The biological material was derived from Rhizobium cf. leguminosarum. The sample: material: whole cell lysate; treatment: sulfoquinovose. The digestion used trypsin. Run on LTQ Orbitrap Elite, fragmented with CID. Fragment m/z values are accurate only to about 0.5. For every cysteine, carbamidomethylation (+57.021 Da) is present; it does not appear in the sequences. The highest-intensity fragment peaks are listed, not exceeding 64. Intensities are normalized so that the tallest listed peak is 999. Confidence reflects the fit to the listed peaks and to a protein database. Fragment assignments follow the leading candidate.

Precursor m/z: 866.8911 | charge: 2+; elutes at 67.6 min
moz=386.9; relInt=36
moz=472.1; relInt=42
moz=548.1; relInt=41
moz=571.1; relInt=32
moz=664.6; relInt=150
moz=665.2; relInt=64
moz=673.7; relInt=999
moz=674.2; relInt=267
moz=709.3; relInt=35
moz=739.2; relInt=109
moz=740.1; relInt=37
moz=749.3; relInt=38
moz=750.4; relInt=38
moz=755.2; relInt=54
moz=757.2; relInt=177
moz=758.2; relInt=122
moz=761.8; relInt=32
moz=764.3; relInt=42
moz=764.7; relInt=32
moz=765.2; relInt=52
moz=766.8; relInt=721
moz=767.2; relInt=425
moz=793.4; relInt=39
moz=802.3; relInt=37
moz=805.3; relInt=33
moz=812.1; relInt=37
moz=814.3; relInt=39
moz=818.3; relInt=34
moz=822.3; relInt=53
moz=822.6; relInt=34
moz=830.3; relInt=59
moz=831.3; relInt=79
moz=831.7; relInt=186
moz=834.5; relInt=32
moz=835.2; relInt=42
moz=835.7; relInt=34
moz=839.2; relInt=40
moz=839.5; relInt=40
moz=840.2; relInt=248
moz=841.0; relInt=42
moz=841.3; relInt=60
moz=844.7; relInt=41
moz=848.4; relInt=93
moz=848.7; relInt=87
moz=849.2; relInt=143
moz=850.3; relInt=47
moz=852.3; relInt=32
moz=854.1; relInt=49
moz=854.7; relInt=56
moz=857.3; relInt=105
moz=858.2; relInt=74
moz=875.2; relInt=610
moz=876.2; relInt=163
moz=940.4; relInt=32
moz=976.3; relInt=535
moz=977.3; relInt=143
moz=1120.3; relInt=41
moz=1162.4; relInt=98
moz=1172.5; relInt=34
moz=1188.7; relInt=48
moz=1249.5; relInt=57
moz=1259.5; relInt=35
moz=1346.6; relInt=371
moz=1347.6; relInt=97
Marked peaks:
y(4)	548.1
y(7)	875.2
y(8)	976.3
y(9)	1162.4
y(10)	1249.5
y(11)	1346.6
y(11)++	673.7
y(12)++	766.8
y(13)++	831.7
b(3)	386.9
b(5)	571.1
b(6)	757.2
y(7)-H2O	857.3
y(11)-H2O++	664.6
b(6)-H2O	739.2
b(7)-H2O	840.2
a(7)	830.3
b(6)-H2O iso1	740.1
y(7) iso1	876.2
y(8) iso1	977.3
y(11) iso1	1347.6
Assignment: AEWPSWTPTENMQR, 99%
PTMs: none
Elemental formula: C76H109N21O24S
Calculated monoisotopic mass: 1731.7675 Da
Precursor error: +0.1 ppm
Cleavages seen: 8 of 13
Residues whose order the peaks leave open: P8-E10, N11-R14